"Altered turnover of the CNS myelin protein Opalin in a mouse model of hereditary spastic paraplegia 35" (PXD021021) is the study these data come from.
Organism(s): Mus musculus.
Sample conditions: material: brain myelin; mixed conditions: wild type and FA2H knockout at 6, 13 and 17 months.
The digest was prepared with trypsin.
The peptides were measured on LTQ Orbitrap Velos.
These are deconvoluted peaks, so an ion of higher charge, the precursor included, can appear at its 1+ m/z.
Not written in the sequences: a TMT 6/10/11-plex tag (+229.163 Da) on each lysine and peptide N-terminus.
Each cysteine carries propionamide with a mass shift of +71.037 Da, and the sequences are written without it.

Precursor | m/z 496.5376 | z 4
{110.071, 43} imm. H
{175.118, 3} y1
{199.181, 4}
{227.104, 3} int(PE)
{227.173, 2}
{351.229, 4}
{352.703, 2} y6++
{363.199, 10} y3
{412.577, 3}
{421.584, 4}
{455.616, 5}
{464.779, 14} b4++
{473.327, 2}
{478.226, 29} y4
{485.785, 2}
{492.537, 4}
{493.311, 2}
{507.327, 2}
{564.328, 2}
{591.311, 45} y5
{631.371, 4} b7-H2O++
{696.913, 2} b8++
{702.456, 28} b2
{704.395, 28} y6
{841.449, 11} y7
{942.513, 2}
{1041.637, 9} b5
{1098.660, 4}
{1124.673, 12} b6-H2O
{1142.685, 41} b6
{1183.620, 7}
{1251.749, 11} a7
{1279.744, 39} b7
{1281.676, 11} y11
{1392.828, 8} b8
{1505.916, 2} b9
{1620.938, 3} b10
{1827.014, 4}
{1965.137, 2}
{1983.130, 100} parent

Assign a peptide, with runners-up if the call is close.
KDPEITHLIDSTR [99%]

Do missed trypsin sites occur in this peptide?
1: after K1.

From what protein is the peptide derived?
Carboxypeptidase M (Cpm, Q80V42), residues 106 to 118.

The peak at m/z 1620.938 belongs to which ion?
Peak at m/z 1620.938, assigned b10: the first 10 residues (KDPEITHLID), charge 1+.